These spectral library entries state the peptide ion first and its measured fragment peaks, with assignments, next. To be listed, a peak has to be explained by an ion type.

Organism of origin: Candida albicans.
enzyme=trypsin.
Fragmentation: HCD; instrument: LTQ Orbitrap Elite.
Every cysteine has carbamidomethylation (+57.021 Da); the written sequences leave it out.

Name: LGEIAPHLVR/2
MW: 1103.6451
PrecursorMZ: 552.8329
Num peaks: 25
102.056 21 immonium E
110.072 23 immonium H
143.119 9 a2+
171.114 42 b2+
175.120 19 y1+
272.162 10 a3+
274.189 7 y2+
300.157 64 b3+
306.158 11 internal-APH
311.197 24 y5++
346.716 7 y6++
348.203 4 internal-PHL
371.195 12 internal-GEIA
385.248 6 a4+
387.273 8 y3+
413.243 4 b4+
458.775 5 y8-H2O++
496.291 7 y9++
604.361 6 y5-NH3+
621.387 100 y5+
675.398 5 y6-NH3+
692.424 57 y6+
805.508 24 y7+
934.553 8 y8+
991.574 24 y9+
ID confidence: 99%

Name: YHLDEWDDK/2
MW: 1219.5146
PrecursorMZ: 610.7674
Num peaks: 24
110.072 46 immonium H
129.103 30 y1-H2O+
130.087 47 y1-NH3+
136.076 21 immonium Y
147.114 30 y1+
159.092 14 immonium W
223.156 11 internal-HL-CO
244.131 5 y2-H2O+
245.114 4 y2-NH3+
251.152 12 internal-HL
262.141 52 y2+
273.137 30 a2+
301.131 100 b2+
358.162 8 internal-LDE
366.180 4 internal-HLD
377.169 18 y3+
414.216 16 b3+
495.225 5 internal-HLDE
563.249 13 y4+
658.283 6 b5+
692.292 10 y5+
807.319 22 y6+
920.404 43 y7+
959.394 4 b7+
ID confidence: 99%

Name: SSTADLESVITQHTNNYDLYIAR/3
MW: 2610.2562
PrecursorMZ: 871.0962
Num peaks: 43
101.072 15 immonium Q
102.056 17 immonium E
110.072 40 immonium H
136.076 37 immonium Y
145.098 26 internal-TA-CO
147.077 31 a2+
173.093 26 internal-TA
175.073 25 b2+
175.120 41 y1+
187.109 18 internal-SV
215.140 17 internal-IT
230.115 16 internal-TQ
243.135 18 internal-LE
246.157 23 y2+
258.110 100 b3-H2O+
270.110 30 internal-TAD-H2O
276.121 17 b3+
288.121 56 internal-TAD
329.148 30 b4-H2O+
359.242 22 y3+
444.175 20 b5-H2O+
462.186 25 b5+
522.306 18 y4+
635.392 60 y5+
681.835 16 y11-NH3++
690.341 31 y11++
750.423 19 y6+
804.897 27 y13++
861.437 36 y14++
954.491 34 y16++
954.991 47 y16++ iso1
1010.506 23 y8-NH3+
1019.011 30 y17++
1019.514 43 y17++ iso1
1027.527 18 y8+
1075.556 17 y18++
1076.056 26 y18++ iso1
1133.070 19 y19++
1133.570 33 y19++ iso1
1141.569 29 y9+
1242.619 58 y10+
1379.677 48 y11+
1608.785 29 y13+
ID confidence: 99%